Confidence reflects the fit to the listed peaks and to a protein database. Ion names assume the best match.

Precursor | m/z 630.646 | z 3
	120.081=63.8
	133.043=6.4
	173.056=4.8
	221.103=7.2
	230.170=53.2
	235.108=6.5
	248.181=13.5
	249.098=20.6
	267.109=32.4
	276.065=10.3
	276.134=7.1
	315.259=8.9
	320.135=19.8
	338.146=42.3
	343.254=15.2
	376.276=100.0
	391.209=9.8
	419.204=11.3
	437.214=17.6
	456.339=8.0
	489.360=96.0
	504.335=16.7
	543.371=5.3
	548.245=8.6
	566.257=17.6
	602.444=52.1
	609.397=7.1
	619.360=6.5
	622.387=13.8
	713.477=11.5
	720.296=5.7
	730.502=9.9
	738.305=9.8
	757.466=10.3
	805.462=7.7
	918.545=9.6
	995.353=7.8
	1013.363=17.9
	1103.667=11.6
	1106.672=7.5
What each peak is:
y1: 376.28
y2: 489.36
y3: 602.44
y4: 730.50
b2: 267.11
b3: 338.15
b4: 437.21
b5: 566.26
b7: 738.31
b9: 1013.36
y4-NH3: 713.48
b2-H2O: 249.10
b3-H2O: 320.14
b4-H2O: 419.20
b5-H2O: 548.25
b7-H2O: 720.30
b9-H2O: 995.35
int(GD): 173.06
int(DC(+57.02)): 276.07
int(FQ): 276.13
imm(F): 120.08
imm(C(cam)): 133.04
tag ion: 230.17
Match: EHAVEGDC(+57.02)DFQLLK(+229.16) (0.99)
Modifications: carbamidomethylation on C8 and a TMT 6/10/11-plex tag on K14
Molecular formula: C79[13C]4H129N20[15N]O27S
Calculated mass: 1888.9192 Da
Explained intensity: 79%
Protein: Alpha-2-HS-glycoprotein (AHSG, P02765)
Organism: Homo sapiens
Neutral mass: 1888.916 Da
Order taken from the database: E1-H2, G6-D7, C8-D9

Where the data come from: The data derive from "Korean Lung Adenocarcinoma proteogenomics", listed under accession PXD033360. This sample is of Homo sapiens origin. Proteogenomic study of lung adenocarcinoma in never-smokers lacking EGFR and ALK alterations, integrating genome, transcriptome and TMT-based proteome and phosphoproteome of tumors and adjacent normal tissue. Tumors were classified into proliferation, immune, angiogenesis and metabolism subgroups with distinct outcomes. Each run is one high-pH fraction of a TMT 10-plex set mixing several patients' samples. Conditions of this sample: material: lung tissue; clinical group: never-smoker lung adenocarcinoma without EGFR or ALK alteration; extract: tryptic peptides, high-pH reversed-phase fraction, global proteome; fraction: 14. The digestion used trypsin. How were the spectra acquired? On Q Exactive, using HCD.